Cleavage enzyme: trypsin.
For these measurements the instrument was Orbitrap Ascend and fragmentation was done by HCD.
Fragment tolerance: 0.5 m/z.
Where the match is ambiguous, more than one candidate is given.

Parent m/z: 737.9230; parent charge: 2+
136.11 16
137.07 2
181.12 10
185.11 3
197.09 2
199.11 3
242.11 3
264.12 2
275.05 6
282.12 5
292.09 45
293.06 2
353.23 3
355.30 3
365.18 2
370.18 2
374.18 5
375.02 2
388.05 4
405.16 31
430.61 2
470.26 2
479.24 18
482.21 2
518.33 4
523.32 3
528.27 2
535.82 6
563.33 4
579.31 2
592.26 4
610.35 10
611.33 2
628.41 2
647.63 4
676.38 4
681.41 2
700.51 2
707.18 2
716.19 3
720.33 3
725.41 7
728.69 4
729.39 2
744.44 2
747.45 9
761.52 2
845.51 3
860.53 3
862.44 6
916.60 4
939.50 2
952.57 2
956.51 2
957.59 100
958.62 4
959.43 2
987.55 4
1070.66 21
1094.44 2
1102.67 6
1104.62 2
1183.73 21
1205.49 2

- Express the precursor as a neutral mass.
  1473.831 Da, the result of (m/z minus 1.00728) times 2.

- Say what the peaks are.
  y1: 185.11
b2-NH3: 275.05
y2: 282.12
b2: 292.09
y6++: 374.18
b3: 405.16
y8++: 479.24
b4: 518.33
y4: 523.32
y9++: 535.82
y5: 610.35
y5 M+1: 611.33
y6: 747.45
y7: 860.53
y8-H2O: 939.50
b8: 952.57
y8: 957.59
y8 M+1: 958.62
y9: 1070.66
y10: 1183.73

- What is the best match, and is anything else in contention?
  YQILPLHSQIPR(+10) (99%)

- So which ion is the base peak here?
  The peak at m/z 957.59 is y8: the last 8 residues (PLHSQIPR), charge 1+.

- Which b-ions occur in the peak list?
  b2, b3, b4 and b8.

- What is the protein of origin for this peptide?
  ATP-dependent RNA helicase A (DHX9, Q08211), residues 681 to 692.

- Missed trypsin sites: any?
  Zero missed sites.